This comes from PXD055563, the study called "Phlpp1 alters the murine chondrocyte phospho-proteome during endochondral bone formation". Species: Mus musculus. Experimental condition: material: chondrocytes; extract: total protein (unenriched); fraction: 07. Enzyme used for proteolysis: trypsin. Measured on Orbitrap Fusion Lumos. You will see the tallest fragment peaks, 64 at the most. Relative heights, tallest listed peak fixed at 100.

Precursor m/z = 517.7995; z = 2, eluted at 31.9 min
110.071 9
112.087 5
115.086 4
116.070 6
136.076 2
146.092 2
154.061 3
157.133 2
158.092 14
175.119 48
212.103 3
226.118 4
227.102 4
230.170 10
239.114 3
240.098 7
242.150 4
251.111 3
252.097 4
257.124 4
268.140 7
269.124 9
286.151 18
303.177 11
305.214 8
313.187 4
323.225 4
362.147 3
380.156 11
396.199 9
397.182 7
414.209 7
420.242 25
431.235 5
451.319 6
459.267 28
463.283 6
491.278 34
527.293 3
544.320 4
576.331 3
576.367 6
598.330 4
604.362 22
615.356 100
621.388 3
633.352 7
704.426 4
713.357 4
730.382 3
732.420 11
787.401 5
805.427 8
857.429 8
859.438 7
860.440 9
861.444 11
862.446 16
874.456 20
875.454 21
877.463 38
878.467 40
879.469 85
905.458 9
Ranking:
#1 (tmtpro)-VGDGVQR (0.85)
Modified residues: a TMTpro tag on the N-terminus; Molecular formula: C37[13C]7H76N12[15N]2O14; Calculated mass: 1033.5841 Da; Precursor error: +0.3 ppm; Explained intensity: 20%; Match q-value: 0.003; Protein match: Induced myeloid leukemia cell differentiation protein Mcl-1 homolog (Mcl1, P97287); Location: 197-203; Taxon: Mus musculus
Explained peaks: 175.119 (y1), 459.267 (y4), 286.151 (y2-NH3), 158.092 (y1-NH3), 732.420 (b5), 303.177 (y2), 305.214 (whole tag), 633.352 (b4), 112.087 (imm. R-NH3), 704.426 (a5), 576.331 (b3)